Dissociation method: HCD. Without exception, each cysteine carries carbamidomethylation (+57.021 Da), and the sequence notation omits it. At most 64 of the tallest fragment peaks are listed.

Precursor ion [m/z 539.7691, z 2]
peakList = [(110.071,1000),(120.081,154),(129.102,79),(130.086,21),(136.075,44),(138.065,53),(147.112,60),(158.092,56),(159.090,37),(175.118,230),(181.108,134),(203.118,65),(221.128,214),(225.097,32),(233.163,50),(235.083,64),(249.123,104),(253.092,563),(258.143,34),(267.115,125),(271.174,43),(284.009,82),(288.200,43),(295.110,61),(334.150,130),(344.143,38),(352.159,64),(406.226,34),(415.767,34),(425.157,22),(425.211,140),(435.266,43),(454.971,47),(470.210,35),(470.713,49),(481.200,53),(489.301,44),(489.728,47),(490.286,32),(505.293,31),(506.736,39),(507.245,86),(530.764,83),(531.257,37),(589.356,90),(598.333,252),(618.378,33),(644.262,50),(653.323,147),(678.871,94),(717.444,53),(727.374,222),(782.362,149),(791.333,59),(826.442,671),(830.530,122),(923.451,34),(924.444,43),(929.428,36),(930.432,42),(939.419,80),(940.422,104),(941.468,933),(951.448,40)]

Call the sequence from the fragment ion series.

With m/z 539.7691 and charge 2+, the precursor has a neutral mass of 1077.524 Da.

Take water plus a proton (19.018) as the start and read the y series from the C-terminus:
y1 175.118: +156.100 = R
y2 288.200: +113.082 = L/I
y3 435.266: +147.066 = F
y4 598.333: +163.067 = Y
y5 727.374: +129.041 = E
y6 826.442: +99.068 = V
y7 941.468: +115.026 = D
Remaining mass between the last y ion and MH+: 137.06 = H

The b-ion series, read from the N-terminus, with a start of 1.007 (one proton):
b2 253.092: +252.085 = a gap that may be D + H (this step gives no order)
b3 352.159: +99.067 = V
b4 481.200: +129.041 = E
b5 644.262: +163.062 = Y
b6 791.333: +147.071 = F
Last b ion to whole peptide (MH+, less water): 269.19 = a gap that may be L/I + R (this step gives no order)

With a calculated mass of 1077.524 Da, HDVEYFLR is the matched peptide. These steps cannot tell L from I.

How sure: 99%
Assigned peaks:
mz,ion
175.118,y1 +R
288.200,y2 +L
435.266,y3 +F
598.333,y4 +Y
727.374,y5 +E
826.442,y6 +V
941.468,y7 +D
253.092,b2 +HD
352.159,b3 +V
481.200,b4 +E
644.262,b5 +Y
791.333,b6 +F
158.092,y1-17
271.174,y2-17
923.451,y7-18
924.444,y7-17
235.083,b2-18
334.150,b3-18
225.097,a2
530.764,p-18^2+
531.257,p-17^2+
344.143,internal-DVE
110.071,imm(H)
120.081,imm(F)
136.075,imm(Y)
Likely co-fragmented peptide: M[Oxidation]FEIDYSR (2+), giving b2 295.110, y3 425.211, y5 653.323, y6 782.362, y7 929.428